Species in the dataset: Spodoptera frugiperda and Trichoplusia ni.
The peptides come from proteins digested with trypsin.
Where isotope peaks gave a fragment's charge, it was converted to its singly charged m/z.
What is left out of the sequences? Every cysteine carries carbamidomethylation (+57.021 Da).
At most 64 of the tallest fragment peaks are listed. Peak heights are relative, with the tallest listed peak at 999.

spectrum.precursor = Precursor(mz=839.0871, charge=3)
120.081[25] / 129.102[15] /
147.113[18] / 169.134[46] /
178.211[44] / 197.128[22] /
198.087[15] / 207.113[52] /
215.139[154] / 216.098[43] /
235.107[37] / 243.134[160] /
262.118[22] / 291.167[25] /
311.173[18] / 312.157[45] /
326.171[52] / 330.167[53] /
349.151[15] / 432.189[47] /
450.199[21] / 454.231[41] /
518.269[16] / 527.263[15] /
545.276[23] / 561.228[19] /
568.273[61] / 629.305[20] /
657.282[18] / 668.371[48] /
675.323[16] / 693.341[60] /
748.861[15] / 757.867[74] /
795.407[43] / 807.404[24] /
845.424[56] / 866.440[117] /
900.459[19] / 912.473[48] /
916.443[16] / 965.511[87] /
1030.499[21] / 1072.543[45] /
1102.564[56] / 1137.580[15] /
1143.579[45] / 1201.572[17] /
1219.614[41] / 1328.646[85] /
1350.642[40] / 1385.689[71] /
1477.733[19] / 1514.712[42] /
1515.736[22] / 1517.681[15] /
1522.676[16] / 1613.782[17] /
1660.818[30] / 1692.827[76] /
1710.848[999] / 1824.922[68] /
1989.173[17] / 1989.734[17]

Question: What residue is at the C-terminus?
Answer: It is lysine (K).

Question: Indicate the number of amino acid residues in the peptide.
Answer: The peptide has 23 residues.

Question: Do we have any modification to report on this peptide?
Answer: None.

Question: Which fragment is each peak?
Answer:
147.11 → y1 +K
291.17 → y3 +GS
454.23 → y4 +Y
568.27 → y5 +N
795.41 → y7 +NI
866.44 → y8 +A
965.51 → y9 +V
1102.56 → y10 +H
1328.65 → y12 +PE
1385.69 → y13 +G
693.34 → y13^2
1514.71 → y14 +E
757.87 → y14^2
1613.78 → y15 +V
807.40 → y15^2
1710.85 → y16 +P
912.47 → y17^2 +L
1201.57 → y22^2
243.13 → b2 +IE
330.17 → b3 +S
129.10 → y1-H2O
748.86 → y14-H2O^2
1692.83 → y16-H2O
312.16 → b3-H2O
215.14 → a2
169.13 → int(PV-CO)
197.13 → int(PV)
198.09 → int(NT-H2O)
207.11 → int(SF-CO)
216.10 → int(NT)
235.11 → int(SF)
262.12 → int(FN)
326.17 → int(PVE)
349.15 → int(SFN)
450.20 → int(SFNT)
120.08 → imm(F)

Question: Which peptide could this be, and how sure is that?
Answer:
- IESFNTLPVEGPEHVANINYGSK	99%

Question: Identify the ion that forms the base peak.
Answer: The ion at m/z 1710.848 is y16, corresponding to the last 16 residues (PVEGPEHVANINYGSK), charge 1+.

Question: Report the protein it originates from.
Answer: Small subunit processome component 20 homolog (LOC113494703, A0A7E5VKX4, Trichoplusia ni), residues 1246 to 1268.

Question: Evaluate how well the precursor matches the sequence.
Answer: The expected m/z is 839.0870, making the error +0.2 ppm.

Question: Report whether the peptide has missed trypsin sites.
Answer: Count: 0.